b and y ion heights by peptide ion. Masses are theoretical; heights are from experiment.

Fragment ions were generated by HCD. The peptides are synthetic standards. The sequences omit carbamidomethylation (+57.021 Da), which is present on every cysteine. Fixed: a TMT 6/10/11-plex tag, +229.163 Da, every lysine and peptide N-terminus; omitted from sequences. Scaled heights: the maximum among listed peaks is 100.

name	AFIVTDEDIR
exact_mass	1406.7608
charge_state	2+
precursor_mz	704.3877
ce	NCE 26
│ m/z │ 相対強度 % │ 帰属 │
│ 175.119 │ 6 │ y1 │
│ 288.203 │ 100 │ y2 │
│ 301.207 │ 8 │ b1 │
│ 403.230 │ 3 │ y3 │
│ 448.276 │ 7 │ b2 │
│ 532.273 │ 15 │ y4 │
│ 561.360 │ 9 │ b3 │
│ 660.428 │ 9 │ b4 │
│ 748.347 │ 3 │ y6 │
│ 761.476 │ 3 │ b5 │
│ 847.416 │ 5 │ y7 │
│ 876.503 │ 17 │ b6 │
│ 960.500 │ 3 │ y8 │
│ 1005.545 │ 4 │ b7 │
│ 1107.568 │ 7 │ y9 │
│ 1120.572 │ 70 │ b8 │
│ 1233.656 │ 3 │ b9 │

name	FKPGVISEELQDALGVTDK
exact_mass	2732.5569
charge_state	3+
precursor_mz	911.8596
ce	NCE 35
│ m/z │ 相対強度 % │ 帰属 │
│ 367.752 │ 21 │ b2++ │
│ 376.276 │ 100 │ y1 │
│ 377.239 │ 16 │ b1 │
│ 444.789 │ 32 │ b4++ │
│ 491.303 │ 23 │ y2 │
│ 494.323 │ 63 │ b5++ │
│ 550.865 │ 49 │ b6++ │
│ 592.350 │ 53 │ y3 │
│ 594.381 │ 41 │ b7++ │
│ 658.903 │ 65 │ b8++ │
│ 691.419 │ 15 │ y4 │
│ 723.424 │ 86 │ b9++ │
│ 734.497 │ 39 │ b2 │
│ 748.440 │ 57 │ y5 │
│ 779.966 │ 13 │ b10++ │
│ 843.995 │ 7 │ b11++ │
│ 861.524 │ 20 │ y6 │
│ 888.571 │ 11 │ b4 │
│ 901.509 │ 23 │ b12++ │

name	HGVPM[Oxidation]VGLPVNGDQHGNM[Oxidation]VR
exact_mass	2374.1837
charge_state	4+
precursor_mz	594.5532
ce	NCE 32
│ m/z │ 相対強度 % │ 帰属 │
│ 175.119 │ 8 │ y1 │
│ 262.163 │ 3 │ b3++ │
│ 274.187 │ 4 │ y2 │
│ 310.690 │ 11 │ b4++ │
│ 367.229 │ 4 │ b1 │
│ 384.207 │ 50 │ b5++ │
│ 424.251 │ 21 │ b2 │
│ 433.741 │ 12 │ b6++ │
│ 447.211 │ 9 │ y12+++ │
│ 462.252 │ 39 │ b7++ │
│ 518.794 │ 5 │ b8++ │
│ 523.319 │ 100 │ b3 │
│ 567.321 │ 3 │ b9++ │
│ 572.252 │ 18 │ y10++ │
│ 592.287 │ 10 │ y5 │
│ 618.298 │ 30 │ y17+++ │
│ 621.786 │ 6 │ y11++ │
│ 670.312 │ 94 │ y12++ │
│ 726.854 │ 8 │ y13++ │
│ 729.346 │ 8 │ y6 │
│ 755.365 │ 16 │ y14++ │
│ 804.899 │ 9 │ y15++ │
│ 857.405 │ 6 │ y7 │
│ 923.497 │ 5 │ b7 │
│ 1036.581 │ 4 │ b8 │

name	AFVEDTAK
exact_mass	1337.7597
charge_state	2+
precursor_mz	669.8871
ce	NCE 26
│ m/z │ 相対強度 % │ 帰属 │
│ 301.207 │ 74 │ b1 │
│ 376.276 │ 53 │ y1 │
│ 447.313 │ 14 │ y2 │
│ 448.276 │ 42 │ b2 │
│ 547.344 │ 37 │ b3 │
│ 548.361 │ 100 │ y3 │
│ 663.387 │ 32 │ y4 │
│ 676.387 │ 27 │ b4 │
│ 791.414 │ 93 │ b5 │
│ 792.430 │ 63 │ y5 │
│ 891.498 │ 33 │ y6 │
│ 892.461 │ 15 │ b6 │
│ 1038.567 │ 40 │ y7 │

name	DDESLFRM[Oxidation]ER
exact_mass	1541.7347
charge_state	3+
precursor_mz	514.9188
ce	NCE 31
│ m/z │ 相対強度 % │ 帰属 │
│ 175.119 │ 60 │ y1 │
│ 304.162 │ 10 │ y2 │
│ 345.197 │ 15 │ b1 │
│ 451.197 │ 10 │ y3 │
│ 460.224 │ 100 │ b2 │
│ 477.745 │ 55 │ y7++ │
│ 542.266 │ 70 │ y8++ │
│ 546.780 │ 20 │ b7++ │
│ 589.267 │ 75 │ b3 │
│ 599.780 │ 20 │ y9++ │
│ 676.299 │ 85 │ b4 │
│ 684.819 │ 35 │ b9++ │
│ 789.383 │ 40 │ b5 │
│ 936.451 │ 5 │ b6 │